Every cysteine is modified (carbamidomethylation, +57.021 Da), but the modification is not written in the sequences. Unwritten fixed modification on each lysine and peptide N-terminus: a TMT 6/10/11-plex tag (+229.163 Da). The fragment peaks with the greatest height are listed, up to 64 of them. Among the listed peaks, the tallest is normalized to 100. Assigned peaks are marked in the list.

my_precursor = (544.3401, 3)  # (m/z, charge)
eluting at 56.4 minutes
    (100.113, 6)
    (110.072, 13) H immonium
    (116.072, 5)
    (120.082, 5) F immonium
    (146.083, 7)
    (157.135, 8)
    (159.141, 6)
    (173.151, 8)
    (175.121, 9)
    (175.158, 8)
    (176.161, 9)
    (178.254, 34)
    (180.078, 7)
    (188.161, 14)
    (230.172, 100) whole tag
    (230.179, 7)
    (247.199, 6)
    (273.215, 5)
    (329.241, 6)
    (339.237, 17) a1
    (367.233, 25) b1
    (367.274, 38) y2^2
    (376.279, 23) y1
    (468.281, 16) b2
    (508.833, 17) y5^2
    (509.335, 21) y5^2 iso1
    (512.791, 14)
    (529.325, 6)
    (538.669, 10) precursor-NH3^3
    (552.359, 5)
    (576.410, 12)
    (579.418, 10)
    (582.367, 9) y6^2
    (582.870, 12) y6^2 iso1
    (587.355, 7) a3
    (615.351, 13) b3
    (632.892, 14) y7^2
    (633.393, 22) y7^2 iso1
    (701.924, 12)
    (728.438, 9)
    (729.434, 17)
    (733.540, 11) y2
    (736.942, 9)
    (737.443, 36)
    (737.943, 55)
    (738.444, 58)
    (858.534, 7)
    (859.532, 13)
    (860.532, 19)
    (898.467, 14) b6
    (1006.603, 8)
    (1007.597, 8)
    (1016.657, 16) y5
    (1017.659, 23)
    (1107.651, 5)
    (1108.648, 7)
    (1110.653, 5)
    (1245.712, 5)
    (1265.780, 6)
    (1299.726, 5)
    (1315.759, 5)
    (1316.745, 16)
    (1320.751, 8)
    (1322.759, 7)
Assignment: HTFPADKK
Match probability: 95%
Chemical formula: C67[13C]12H126N15[15N]3O18; Calculated mass: 1629.9811 Da; Precursor error: +10.6 ppm; Explained intensity: 43%; Bonds covered: 5 of 7; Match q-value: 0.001; Protein's organism: Desulfitobacterium hafniense; Stretches of unproven order: P4-D6

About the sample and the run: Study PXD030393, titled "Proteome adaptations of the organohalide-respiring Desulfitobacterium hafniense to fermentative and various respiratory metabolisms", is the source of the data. Derived from Desulfitobacterium hafniense DCB-2. The sample was digested using trypsin. The measurements used Orbitrap Fusion Lumos as the mass spectrometer and HCD for fragmentation.